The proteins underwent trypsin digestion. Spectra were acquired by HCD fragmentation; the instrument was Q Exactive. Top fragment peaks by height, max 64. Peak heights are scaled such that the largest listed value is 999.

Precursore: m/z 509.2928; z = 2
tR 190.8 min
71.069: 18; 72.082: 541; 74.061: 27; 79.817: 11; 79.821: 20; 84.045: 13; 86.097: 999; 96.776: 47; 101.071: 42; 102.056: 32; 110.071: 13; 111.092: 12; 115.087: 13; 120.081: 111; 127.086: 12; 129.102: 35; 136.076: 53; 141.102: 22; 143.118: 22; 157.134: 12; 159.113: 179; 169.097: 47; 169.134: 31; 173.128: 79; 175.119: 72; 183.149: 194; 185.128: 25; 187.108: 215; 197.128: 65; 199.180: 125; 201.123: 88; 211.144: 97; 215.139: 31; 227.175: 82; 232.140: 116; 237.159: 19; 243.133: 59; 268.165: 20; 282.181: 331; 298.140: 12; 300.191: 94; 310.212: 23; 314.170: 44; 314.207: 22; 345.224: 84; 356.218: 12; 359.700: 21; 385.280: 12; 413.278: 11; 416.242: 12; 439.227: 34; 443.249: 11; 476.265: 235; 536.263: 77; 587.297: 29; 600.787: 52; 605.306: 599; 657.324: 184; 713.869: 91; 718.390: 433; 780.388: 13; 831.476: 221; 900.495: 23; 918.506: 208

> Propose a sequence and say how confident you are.
#1 VSLLEMIGR (confidence 99%)

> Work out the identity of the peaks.
| m/z | ion |
|---|---|
| 175.119 | y(1) |
| 232.140 | y(2) |
| 345.224 | y(3) |
| 476.265 | y(4) |
| 605.306 | y(5) |
| 718.390 | y(6) |
| 359.700 | y(6)++ |
| 831.476 | y(7) |
| 416.242 | y(7)++ |
| 918.506 | y(8) |
| 187.108 | b(2) |
| 300.191 | b(3) |
| 413.278 | b(4) |
| 587.297 | y(5)-H2O |
| 900.495 | y(8)-H2O |
| 169.097 | b(2)-H2O |
| 282.181 | b(3)-H2O |
| 159.113 | a(2) |
| 385.280 | a(4) |
| 173.128 | int(SL-CO) |
| 199.180 | int(LL-CO) |
| 201.123 | int(SL) |
| 215.139 | int(LE-CO) |
| 227.175 | int(LL) |
| 243.133 | int(LE) |
| 314.207 | int(SLL) |
| 356.218 | int(LLE) |
| 443.249 | int(SLLE) |
| 72.082 | immonium V |
| 84.045 | immonium E-H2O |
| 86.097 | immonium L/I |
| 102.056 | immonium E |

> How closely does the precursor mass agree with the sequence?
The m/z calculates to 509.2917, so the error is +2.2 ppm.

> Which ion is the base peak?
m/z 86.097 is immonium L/I: the immonium ion of leucine or isoleucine.

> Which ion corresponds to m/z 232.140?
For m/z 232.140, the assignment is y(2): the last 2 residues (GR), charge 1+.